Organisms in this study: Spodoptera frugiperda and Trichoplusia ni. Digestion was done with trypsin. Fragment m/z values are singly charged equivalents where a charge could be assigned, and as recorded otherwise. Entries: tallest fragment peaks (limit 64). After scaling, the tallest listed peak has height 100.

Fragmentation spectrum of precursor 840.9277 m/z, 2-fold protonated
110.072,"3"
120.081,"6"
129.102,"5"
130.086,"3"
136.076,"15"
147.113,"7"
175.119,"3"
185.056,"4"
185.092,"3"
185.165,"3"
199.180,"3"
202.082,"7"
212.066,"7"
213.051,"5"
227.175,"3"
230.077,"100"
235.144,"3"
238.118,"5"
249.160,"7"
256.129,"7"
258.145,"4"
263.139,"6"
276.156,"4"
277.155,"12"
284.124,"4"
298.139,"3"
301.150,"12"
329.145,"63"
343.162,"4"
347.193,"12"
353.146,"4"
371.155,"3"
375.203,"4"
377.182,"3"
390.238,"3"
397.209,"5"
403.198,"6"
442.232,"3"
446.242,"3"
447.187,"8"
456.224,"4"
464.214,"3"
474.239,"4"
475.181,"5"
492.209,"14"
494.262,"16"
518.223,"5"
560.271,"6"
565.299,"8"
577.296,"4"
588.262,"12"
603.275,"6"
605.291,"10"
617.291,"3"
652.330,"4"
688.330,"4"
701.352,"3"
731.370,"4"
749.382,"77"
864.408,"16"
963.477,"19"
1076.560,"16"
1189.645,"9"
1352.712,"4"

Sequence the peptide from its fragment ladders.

With m/z 840.9277 and charge 2+, the precursor has a neutral mass of 1679.841 Da.

Starting from water plus a proton (19.018), the y series reads from the C-terminus:
y1 147.113: +128.095 = K
y2 276.156: +129.043 = E
y3 347.193: +71.037 = A
y4 494.262: +147.069 = F
y5 565.299: +71.037 = A
y6 652.330: +87.031 = S
y7 749.382: +97.052 = P
y8 864.408: +115.026 = D
y9 963.477: +99.069 = V
y10 1076.560: +113.083 = L/I
y11 1189.645: +113.085 = L/I
y12 1352.712: +163.067 = Y
Mass difference, last y ion to MH+: 328.14 = a gap, left open

Take a proton (1.007) as the start and read the b series from the N-terminus:
b2 230.077: +229.070 = a gap, perhaps D + N
b3 329.145: +99.068 = V
b4 492.209: +163.064 = Y
b5 605.291: +113.082 = L/I

So far the sequence reads [229.070 Da]VYLLVDPSAFAEK, with masses in place of the unread parts. L is written for L/I.

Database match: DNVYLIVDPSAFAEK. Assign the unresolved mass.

229.070 Da is DN, whose residues add up to 229.070.
Whole peptide: calculated 1679.841 Da, measured 1679.841.

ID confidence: 99%
Matched peaks: y1 +K (147.113); y2 +E (276.156); y3 +A (347.193); y4 +F (494.262); y5 +A (565.299); y6 +S (652.330); y7 +P (749.382); y8 +D (864.408); y9 +V (963.477); y10 +I (1076.560); y11 +L (1189.645); y12 +Y (1352.712); b2 +DN (230.077); b3 +V (329.145); b4 +Y (492.209); b5 +L (605.291); y1-H2O (129.102); y1-NH3 (130.086); y2-H2O (258.145); y7-H2O (731.370); b2-H2O (212.066); b2-NH3 (213.051); b4-NH3 (475.181); b5-NH3 (588.262); b6-NH3 (701.352); a2 (202.082); a3 (301.150); a4 (464.214); a5 (577.296); internal PS (185.092); internal LI-CO (199.180); internal LI (227.175); internal VY-CO (235.144); internal PSA-H2O (238.118); internal YL-CO (249.160); internal PSA (256.129); internal VY (263.139); internal YL (277.155); internal DPSA (371.155); internal NVY (377.182); internal YLI (390.238); internal PSAF (403.198); internal PSAFAE (603.275); imm F (120.081); imm Y (136.076)